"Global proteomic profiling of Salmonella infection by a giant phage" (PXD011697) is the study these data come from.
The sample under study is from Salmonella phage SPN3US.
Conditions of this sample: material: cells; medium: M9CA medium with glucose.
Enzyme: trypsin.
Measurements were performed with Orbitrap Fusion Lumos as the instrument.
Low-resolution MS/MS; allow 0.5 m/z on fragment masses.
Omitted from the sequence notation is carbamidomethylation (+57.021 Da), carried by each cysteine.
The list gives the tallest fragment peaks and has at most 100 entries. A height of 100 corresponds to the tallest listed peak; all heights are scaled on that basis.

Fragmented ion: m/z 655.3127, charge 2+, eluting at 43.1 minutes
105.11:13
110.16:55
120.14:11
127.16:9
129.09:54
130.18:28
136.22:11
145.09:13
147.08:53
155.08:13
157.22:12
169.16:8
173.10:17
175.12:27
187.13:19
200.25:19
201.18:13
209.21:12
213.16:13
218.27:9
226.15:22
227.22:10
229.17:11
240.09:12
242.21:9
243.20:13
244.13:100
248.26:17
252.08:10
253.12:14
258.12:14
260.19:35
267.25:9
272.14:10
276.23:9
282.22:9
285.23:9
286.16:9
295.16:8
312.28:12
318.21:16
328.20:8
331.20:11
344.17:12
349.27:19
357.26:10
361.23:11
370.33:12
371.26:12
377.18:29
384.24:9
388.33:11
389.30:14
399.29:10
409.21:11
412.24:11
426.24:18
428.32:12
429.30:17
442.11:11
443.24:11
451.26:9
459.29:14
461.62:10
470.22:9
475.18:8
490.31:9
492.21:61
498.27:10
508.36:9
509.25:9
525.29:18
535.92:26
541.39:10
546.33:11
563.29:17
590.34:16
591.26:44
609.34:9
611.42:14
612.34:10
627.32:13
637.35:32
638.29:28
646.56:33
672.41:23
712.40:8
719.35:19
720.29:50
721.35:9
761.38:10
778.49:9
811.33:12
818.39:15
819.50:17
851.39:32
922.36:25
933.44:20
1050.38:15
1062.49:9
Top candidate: [Gln->pyro-Glu]-QQHDVEMAQLK (prob. 99%)
Mods: cyclisation to pyroglutamate on the N-terminus | Monoisotopic mass: 1308.6132 Da | Precursor mass error: -1.8 ppm | Share of listed intensity explained: 39% | Precursor neutral mass: 1308.611 Da
Labelled peaks: 147.08: y1+, 260.19: y2+, 388.33: y3+, 459.29: y4+, 590.34: y5+, 719.35: y6+, 818.39: y7+, 933.44: y8+, 535.92: y9++, 240.09: b2+, 377.18: b3+, 492.21: b4+, 591.26: b5+, 720.29: b6+, 851.39: b7+, 922.36: b8+, 1050.38: b9+, 129.09: y1-H2O+, 242.21: y2-H2O+, 243.20: y2-NH3+, 371.26: y3-NH3+, 475.18: b4-NH3+, 646.56: parent-H2O++, 110.16: H immonium, 721.35: b6+ isotope